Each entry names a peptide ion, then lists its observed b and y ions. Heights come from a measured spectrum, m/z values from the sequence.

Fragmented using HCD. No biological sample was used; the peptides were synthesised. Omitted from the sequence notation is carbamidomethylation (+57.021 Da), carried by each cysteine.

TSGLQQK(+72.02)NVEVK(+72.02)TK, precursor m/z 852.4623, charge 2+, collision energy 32
mz:147.11 ab:577 [y1]; mz:189.09 ab:154 [b2]; mz:246.11 ab:478 [b3]; mz:248.16 ab:320 [y2]; mz:359.19 ab:179 [b4];
mz:445.25 ab:46 [y7++]; mz:448.28 ab:999 [y3]; mz:487.25 ab:229 [b5]; mz:547.34 ab:124 [y4]; mz:579.29 ab:131 [b10++];
mz:609.34 ab:59 [y9++]; mz:615.31 ab:145 [b6]; mz:676.39 ab:303 [y5]; mz:775.46 ab:134 [y6]; mz:815.43 ab:44 [b7];
mz:889.50 ab:377 [y7]; mz:929.47 ab:140 [b8]; mz:1028.54 ab:11 [b9]; mz:1089.61 ab:313 [y8]; mz:1217.67 ab:405 [y9];
mz:1515.84 ab:22 [y12]

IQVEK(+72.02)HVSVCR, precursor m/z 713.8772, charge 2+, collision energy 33
mz:175.12 ab:213 [y1]; mz:242.15 ab:999 [b2]; mz:335.15 ab:18 [y2]; mz:341.22 ab:193 [b3]; mz:470.26 ab:85 [b4];
mz:670.38 ab:51 [b5]; mz:807.44 ab:198 [b6]; mz:906.50 ab:97 [b7]; mz:993.54 ab:43 [b8]

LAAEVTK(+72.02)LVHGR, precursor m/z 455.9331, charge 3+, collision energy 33
mz:175.12 ab:419 [y1]; mz:185.10 ab:41 [y3++]; mz:185.13 ab:623 [b2]; mz:232.14 ab:436 [y2]; mz:256.17 ab:83 [b3];
mz:369.20 ab:672 [y3]; mz:391.24 ab:207 [y6++]; mz:441.76 ab:330 [y7++]; mz:468.27 ab:651 [y4]; mz:491.30 ab:93 [y8++];
mz:581.35 ab:817 [y5]; mz:591.34 ab:61 [y10++]; mz:781.47 ab:626 [y6]; mz:882.52 ab:999 [y7]; mz:981.58 ab:242 [y8];
mz:1110.63 ab:92 [y9]

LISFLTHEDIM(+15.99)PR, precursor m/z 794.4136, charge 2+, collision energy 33
mz:175.12 ab:999 [y1]; mz:227.18 ab:642 [b2]; mz:314.21 ab:860 [b3]; mz:457.21 ab:319 [y7++]; mz:461.28 ab:424 [b4];
mz:507.74 ab:230 [y8++]; mz:532.29 ab:336 [y4]; mz:637.81 ab:201 [y10++]; mz:647.32 ab:147 [y5]; mz:681.33 ab:585 [y11++];
mz:707.36 ab:172 [b12++]; mz:776.36 ab:442 [y6]; mz:913.42 ab:921 [y7]; mz:1014.47 ab:873 [y8]; mz:1361.65 ab:348 [y11]

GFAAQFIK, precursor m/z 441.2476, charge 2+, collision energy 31
mz:147.11 ab:211 [y1]; mz:205.10 ab:578 [b2]; mz:260.20 ab:96 [y2]; mz:268.17 ab:39 [y4++]; mz:276.13 ab:147 [b3];
mz:339.20 ab:22 [y6++]; mz:347.17 ab:140 [b4]; mz:407.27 ab:162 [y3]; mz:412.74 ab:13 [y7++]; mz:535.32 ab:118 [y4];
mz:606.36 ab:375 [y5]; mz:677.40 ab:999 [y6]; mz:735.38 ab:25 [b7]; mz:824.47 ab:2 [y7]

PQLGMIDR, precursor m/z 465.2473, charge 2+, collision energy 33
mz:175.12 ab:911 [y1]; mz:226.12 ab:666 [b2]; mz:290.15 ab:59 [y2]; mz:339.20 ab:64 [b3]; mz:403.23 ab:119 [y3];
mz:534.27 ab:80 [y4]; mz:591.29 ab:627 [y5]; mz:704.38 ab:999 [y6]; mz:832.43 ab:457 [y7]

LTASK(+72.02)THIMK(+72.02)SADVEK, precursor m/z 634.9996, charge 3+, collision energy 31
mz:147.11 ab:287 [y1]; mz:215.14 ab:524 [b2]; mz:276.16 ab:223 [y2]; mz:375.22 ab:237 [y3]; mz:490.25 ab:112 [y4];
mz:561.29 ab:104 [y5]; mz:573.32 ab:4 [b5]; mz:615.31 ab:44 [y10++]; mz:628.34 ab:17 [b10++]; mz:648.32 ab:169 [y6];
mz:665.84 ab:117 [y11++]; mz:674.37 ab:24 [b6]; mz:765.90 ab:175 [y12++]; mz:809.41 ab:471 [y13++]; mz:811.43 ab:85 [b7];
mz:814.42 ab:30 [b14++]; mz:844.93 ab:999 [y14++]; mz:848.44 ab:147 [y7]; mz:878.94 ab:21 [b15++]; mz:895.45 ab:467 [y15++];
mz:924.51 ab:2 [b8]; mz:979.48 ab:302 [y8]; mz:1055.56 ab:6 [b9]; mz:1092.56 ab:125 [y9]; mz:1229.62 ab:99 [y10];
mz:1330.67 ab:147 [y11]; mz:1530.78 ab:3 [y12]; mz:1617.82 ab:2 [y13]